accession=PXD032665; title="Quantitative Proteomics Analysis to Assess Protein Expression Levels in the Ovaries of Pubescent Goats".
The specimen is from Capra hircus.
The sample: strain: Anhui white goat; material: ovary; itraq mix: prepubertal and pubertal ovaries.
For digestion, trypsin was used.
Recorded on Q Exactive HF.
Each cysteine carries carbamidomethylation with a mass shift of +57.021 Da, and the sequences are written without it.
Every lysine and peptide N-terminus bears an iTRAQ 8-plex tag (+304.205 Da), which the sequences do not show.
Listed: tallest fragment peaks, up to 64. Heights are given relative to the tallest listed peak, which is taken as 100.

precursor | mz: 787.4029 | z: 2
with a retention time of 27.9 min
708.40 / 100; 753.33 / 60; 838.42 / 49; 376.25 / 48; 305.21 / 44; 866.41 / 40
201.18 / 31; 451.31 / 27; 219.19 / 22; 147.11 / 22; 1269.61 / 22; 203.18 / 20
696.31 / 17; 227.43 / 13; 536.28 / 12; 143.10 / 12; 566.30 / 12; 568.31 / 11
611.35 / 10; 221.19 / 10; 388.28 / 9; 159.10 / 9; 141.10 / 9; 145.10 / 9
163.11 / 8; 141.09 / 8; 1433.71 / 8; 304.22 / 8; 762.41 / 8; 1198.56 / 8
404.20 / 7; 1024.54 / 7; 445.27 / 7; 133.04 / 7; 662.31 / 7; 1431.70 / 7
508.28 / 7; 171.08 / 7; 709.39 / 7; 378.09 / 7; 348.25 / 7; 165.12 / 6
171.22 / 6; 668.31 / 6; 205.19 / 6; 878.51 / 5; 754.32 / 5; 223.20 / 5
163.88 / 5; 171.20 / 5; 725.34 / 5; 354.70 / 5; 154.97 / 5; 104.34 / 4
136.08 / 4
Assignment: ACCGIPCK
Match probability: 99%
Chemical formula: C51[13C]14H112N18[15N]2O18S3
Calculated mass: 1572.8036 Da
Intensity explained: 55%
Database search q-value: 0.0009
Measured neutral mass: 1572.791 Da
Residues whose order the peaks leave open: none
Peaks accounted for:
- y3, 708.40
- b4, 753.33
- a5, 838.42
- b1, 376.25
- cleaved tag, 305.21
- b5, 866.41
- y1, 451.31
- b3, 696.31
- b2, 536.28
- y2, 611.35
- y7, 1198.56
- imm C(cam), 133.04
- a2, 508.28
- a1, 348.25
- a3, 668.31
- y5, 878.51